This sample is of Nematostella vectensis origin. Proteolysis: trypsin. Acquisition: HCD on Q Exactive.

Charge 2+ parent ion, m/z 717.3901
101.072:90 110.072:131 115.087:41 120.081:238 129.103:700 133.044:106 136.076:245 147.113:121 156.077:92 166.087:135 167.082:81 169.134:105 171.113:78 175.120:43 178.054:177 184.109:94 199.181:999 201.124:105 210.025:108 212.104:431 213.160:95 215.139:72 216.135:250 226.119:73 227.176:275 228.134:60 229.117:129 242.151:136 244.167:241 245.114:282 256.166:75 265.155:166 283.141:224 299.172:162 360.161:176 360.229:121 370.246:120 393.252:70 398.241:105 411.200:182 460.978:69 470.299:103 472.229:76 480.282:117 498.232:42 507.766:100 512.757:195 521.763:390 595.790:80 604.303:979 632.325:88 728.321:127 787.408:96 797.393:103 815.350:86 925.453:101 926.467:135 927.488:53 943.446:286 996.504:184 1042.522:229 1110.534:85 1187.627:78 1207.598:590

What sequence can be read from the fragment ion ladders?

Precursor m/z = 717.3901, charge = 2+, neutral mass = 1432.766 Da.

y ladder from the C-terminus, baseline water + proton = 19.018:
y1 166.087: +147.069 = F
y2 265.155: +99.068 = V
y3 393.252: +128.097 = K
y4 480.282: +87.030 = S
y ion 996.504: +516.222 = residues left unassigned
y ion 1110.534: +114.030 = N
y ion 1207.598: +97.064 = P
The gap from the last y ion to the whole peptide (MH+) is 226.17, which corresponds to a mass that would fit L/I + L/I

That gives {226.17}PN{516.222}SKVF; these steps do not settle the rest.

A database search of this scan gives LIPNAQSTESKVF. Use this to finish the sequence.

226.17: LI, 226.168 by calculation
516.222: AQSTE, 516.218 by calculation
The whole peptide comes to 1432.756 Da, against 1432.766 measured.

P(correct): 99%
Fragment ions: 101.072 = imm Q, 120.081 = imm F, 166.087 = y1, 199.181 = a2, 227.176 = b2, 265.155 = y2, 283.141 = int. PNA, 393.252 = y3, 411.200 = int. PNAQ, 480.282 = y4, 498.232 = int. PNAQS, 595.790 = y11-NH3^2, 604.303 = y11^2, 996.504 = y9, 1110.534 = y10, 1207.598 = y11